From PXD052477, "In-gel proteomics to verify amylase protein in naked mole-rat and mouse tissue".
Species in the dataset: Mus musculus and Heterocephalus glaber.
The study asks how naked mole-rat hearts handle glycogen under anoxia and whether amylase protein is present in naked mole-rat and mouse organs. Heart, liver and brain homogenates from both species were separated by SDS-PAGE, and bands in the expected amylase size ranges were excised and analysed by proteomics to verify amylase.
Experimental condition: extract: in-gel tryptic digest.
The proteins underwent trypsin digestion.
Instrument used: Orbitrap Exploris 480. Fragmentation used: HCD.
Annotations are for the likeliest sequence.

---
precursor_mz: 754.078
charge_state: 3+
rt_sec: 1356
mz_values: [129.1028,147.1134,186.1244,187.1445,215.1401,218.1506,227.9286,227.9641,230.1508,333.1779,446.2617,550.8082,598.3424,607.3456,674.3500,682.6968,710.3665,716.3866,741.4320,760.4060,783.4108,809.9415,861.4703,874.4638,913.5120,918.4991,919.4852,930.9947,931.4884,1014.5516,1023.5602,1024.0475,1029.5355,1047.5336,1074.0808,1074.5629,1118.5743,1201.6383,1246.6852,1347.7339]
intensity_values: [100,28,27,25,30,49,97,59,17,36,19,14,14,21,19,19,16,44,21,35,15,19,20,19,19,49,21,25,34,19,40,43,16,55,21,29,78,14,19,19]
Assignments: 147.11 [y1], 218.15 [y2], 333.18 [y3], 446.26 [y4], 861.47 [y8], 918.50 [y9], 1047.53 [y10], 1118.57 [y11], 1246.69 [y12], 1347.73 [y13], 674.35 [y13(2+)], 760.41 [y15(2+)], 809.94 [y16(2+)], 930.99 [y18(2+)], 1023.56 [y20(2+)], 1074.08 [y21(2+)], 716.39 [y21(3+)], 215.14 [b2], 741.43 [b7], 913.51 [b9], 1014.55 [b10], 607.35 [b12(2+)], 129.10 [y1-18], 1029.54 [y10-18], 598.34 [b12-18(2+)], 187.14 [a2], 186.12 [internal-GK], 230.15 [internal-TK], 931.49 [y18(2+)+i]
Plausible peptides:
#1 ITGKNQVTATKAEGSTQVIDAK [secure, 99%]
PTMs: none
Calculated monoisotopic mass: 2259.2070 Da
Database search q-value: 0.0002
Order taken from the database: G3-K4, N5-Q6, T8-A9, S15-V18